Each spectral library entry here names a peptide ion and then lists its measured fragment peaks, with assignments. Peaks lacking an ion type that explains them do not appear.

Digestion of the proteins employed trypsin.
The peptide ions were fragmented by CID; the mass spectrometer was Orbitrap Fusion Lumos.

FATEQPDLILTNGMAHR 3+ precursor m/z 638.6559
(191.117 3)[a2]  (219.113 3)[b2]  (320.160 2)[b3]  (341.146 2)[internal-QPD]  (383.215 2)[y3]  (393.687 2)[y7 2+]  (431.192 4)[b4-H2O]  (449.203 2)[b4]  (450.229 2)[y8 2+]  (559.250 6)[b5-H2O]
(563.312 1)[y10 2+]  (565.954 17)[y15 3+]  (571.276 2)[y5]  (577.261 4)[b5]  (660.346 1)[y12-H2O 2+]  (669.352 51)[y12 2+]  (685.319 3)[y6]  (724.377 3)[y13-H2O 2+]  (724.869 8)[y13-NH3 2+]  (733.382 34)[y13 2+]
(786.366 4)[y7]  (788.897 4)[y14-H2O 2+]  (797.902 26)[y14 2+]  (839.420 2)[y15-H2O 2+]  (848.426 100)[y15 2+]  (861.416 2)[b16-H2O 2+]  (874.938 2)[y16-H2O 2+]  (883.944 12)[y16 2+]  (899.448 2)[y8]  (997.495 3)[b9-H2O]
(1110.577 1)[b10-H2O]
Estimated probability: 99%